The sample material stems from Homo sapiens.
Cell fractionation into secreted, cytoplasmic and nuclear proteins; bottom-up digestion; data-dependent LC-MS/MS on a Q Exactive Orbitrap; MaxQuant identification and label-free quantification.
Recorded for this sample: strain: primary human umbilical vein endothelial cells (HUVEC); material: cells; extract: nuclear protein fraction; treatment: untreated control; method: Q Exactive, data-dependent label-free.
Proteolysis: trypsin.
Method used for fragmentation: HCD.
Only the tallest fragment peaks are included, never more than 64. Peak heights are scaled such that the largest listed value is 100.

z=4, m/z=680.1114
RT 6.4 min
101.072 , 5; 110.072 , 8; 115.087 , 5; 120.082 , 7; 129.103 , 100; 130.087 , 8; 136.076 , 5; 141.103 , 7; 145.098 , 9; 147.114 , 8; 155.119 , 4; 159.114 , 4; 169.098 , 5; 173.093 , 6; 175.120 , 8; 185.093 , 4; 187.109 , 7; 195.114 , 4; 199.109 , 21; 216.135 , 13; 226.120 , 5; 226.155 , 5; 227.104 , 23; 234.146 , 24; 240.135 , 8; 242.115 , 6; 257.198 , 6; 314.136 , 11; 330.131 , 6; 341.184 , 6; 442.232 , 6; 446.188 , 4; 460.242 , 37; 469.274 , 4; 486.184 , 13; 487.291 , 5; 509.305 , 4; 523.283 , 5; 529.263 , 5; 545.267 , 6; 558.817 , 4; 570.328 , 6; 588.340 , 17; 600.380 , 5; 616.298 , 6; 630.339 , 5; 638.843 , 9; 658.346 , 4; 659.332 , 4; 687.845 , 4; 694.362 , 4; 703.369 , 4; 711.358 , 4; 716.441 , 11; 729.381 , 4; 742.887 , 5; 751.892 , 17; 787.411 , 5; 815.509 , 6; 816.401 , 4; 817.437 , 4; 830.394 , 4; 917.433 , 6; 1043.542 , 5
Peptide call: KTASVLSKDDVAPESGDTTVKKPESK - 99%
Monoisotopic mass: 2716.4131 Da
Error: +1.3 ppm
Explained intensity: 61%
Backbone bonds with an ion: 14 of 25
Protein: Ribosomal L1 domain-containing protein 1 (RSL1D1, O76021)
Species: Homo sapiens
Measured neutral mass: 2716.416 Da
Residues whose order the peaks leave open: K1-V5, S7-K8, S15-D17, T18-V20, P23-E24
Peak assignments: 147.114 = y1, 234.146 = y2, 460.242 = y4, 588.340 = y5, 716.441 = y6, 509.305 = y9(2+), 638.843 = y12(2+), 703.369 = y13(2+), 751.892 = y14(2+), 787.411 = y15(2+), 487.291 = b5, 600.380 = b6, 815.509 = b8, 523.283 = b10(2+), 129.103 = y1-H2O, 130.087 = y1-NH3, 216.135 = y2-H2O, 173.093 = y3-H2O(2+), 442.232 = y4-H2O, 570.328 = y5-H2O, 630.339 = y12-NH3(2+), 694.362 = y13-H2O(2+), 742.887 = y14-H2O(2+), 469.274 = b5-H2O, 314.136 = PES internal, 330.131 = DDV internal, 446.188 = SKDD internal, 486.184 = PESGD internal